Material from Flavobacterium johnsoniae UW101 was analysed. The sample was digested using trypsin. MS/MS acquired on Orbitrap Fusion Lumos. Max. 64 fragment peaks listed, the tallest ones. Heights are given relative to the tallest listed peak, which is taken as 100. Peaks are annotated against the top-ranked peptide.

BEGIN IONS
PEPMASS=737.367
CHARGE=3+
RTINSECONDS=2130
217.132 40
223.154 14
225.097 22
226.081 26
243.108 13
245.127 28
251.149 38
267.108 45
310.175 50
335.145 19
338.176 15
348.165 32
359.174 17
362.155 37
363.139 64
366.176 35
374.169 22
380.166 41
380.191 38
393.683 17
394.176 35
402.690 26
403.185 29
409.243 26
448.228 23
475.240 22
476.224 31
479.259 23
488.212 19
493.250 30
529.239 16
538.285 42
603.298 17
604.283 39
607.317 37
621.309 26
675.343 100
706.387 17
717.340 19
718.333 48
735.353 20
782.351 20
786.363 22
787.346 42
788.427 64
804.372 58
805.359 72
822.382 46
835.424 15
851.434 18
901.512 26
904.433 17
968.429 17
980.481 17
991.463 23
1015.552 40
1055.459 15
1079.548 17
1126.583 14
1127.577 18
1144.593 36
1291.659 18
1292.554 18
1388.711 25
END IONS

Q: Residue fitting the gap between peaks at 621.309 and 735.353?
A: They sit 114.044 apart, and that matches asparagine (N) (residue mass 114.043).

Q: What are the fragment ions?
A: 310.175 [y(2)+ +YK], 409.243 [y(3)+ +V], 538.285 [y(4)+ +E], 675.343 [y(5)+ +H], 338.176 [y(5)++], 788.427 [y(6)+ +L], 901.512 [y(7)+ +L], 1015.552 [y(8)+ +N], 1144.593 [y(9)+ +E], 1291.659 [y(10)+ +F], 1388.711 [y(11)+ +P], 243.108 [b(2)+ +QN], 380.166 [b(3)+ +H], 493.250 [b(4)+ +L], 621.309 [b(5)+ +Q], 735.353 [b(6)+ +N], 822.382 [b(7)+ +S], 1126.583 [y(9)-H2O+], 1127.577 [y(9)-NH3+], 225.097 [b(2)-H2O+], 226.081 [b(2)-NH3+], 362.155 [b(3)-H2O+], 363.139 [b(3)-NH3+], 475.240 [b(4)-H2O+], 476.224 [b(4)-NH3+], 603.298 [b(5)-H2O+], 604.283 [b(5)-NH3+], 717.340 [b(6)-H2O+], 359.174 [b(6)-H2O++], 804.372 [b(7)-H2O+], 805.359 [b(7)-NH3+], 402.690 [b(7)-H2O++], 403.185 [b(7)-NH3++], 1292.554 [b(11)-NH3+], 217.132 [int PF-CO], 223.154 [int HL-CO], 245.127 [int PF], 251.149 [int HL], 267.108 [int HE], 348.165 [int HEV-H2O], 366.176 [int HEV], 374.169 [int PFE], 380.191 [int LHE], 479.259 [int LHEV], 488.212 [int PFEN], 529.239 [int HEVY]

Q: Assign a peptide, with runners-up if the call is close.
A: QNHLQNSPFENLLHEVYK, probability 99%